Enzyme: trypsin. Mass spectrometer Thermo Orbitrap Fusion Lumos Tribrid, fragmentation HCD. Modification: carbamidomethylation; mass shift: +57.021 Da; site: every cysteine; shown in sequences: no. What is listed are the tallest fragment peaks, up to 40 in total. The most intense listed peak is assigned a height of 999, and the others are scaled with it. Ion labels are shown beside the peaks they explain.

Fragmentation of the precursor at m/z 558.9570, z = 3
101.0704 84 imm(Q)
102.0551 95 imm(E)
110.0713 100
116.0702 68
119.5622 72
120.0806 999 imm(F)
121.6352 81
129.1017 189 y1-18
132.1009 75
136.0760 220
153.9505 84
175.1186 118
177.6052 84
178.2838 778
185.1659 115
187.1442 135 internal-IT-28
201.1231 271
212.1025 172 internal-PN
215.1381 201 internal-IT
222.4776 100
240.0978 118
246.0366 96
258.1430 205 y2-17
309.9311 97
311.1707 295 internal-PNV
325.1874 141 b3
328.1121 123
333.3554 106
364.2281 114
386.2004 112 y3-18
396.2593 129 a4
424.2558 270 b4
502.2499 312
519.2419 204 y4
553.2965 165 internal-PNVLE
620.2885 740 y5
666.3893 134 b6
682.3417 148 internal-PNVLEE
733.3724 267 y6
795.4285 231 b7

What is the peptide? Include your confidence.
LPNVLEEFITDEQK (secure)

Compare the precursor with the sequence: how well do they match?
Calc. m/z 558.9577, error -1.2 ppm.

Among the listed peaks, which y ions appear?
y4, y5 and y6.